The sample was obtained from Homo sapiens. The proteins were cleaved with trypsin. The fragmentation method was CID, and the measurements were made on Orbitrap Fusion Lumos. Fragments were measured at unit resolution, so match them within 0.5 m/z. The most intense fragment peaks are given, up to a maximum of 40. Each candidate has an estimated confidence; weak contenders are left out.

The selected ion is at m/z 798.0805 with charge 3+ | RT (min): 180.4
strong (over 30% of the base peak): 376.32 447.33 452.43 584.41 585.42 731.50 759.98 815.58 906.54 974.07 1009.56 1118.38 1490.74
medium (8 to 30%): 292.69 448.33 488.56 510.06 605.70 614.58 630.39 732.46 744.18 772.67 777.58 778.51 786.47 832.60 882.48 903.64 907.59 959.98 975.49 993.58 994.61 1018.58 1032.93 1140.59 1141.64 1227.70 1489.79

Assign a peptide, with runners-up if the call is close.
* (tmt)-VATEFESFSFDATFHAK(tmt) 0.99

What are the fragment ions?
{"376.32": "y1", "447.33": "y2", "584.41": "y3", "292.69": "y3^2", "731.50": "y4", "832.60": "y5", "903.64": "y6", "452.43": "y6^2", "1018.58": "y7", "510.06": "y7^2", "744.18": "y11^2", "1032.93": "y16^2", "630.39": "b4", "777.58": "b5", "906.54": "b6", "993.58": "b7", "1140.59": "b8", "1227.70": "b9", "614.58": "b9^2", "1489.79": "b11", "975.49": "b7-18", "448.33": "y2 isotope", "585.42": "y3 isotope", "732.46": "y4 isotope", "907.59": "b6 isotope", "994.61": "b7 isotope"}

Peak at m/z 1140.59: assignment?
mz=1140.59; ion=b8; description=the first 8 residues (VATEFESF), charge 1+

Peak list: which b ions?
b4, b5, b6, b7, b8, b9 and b11.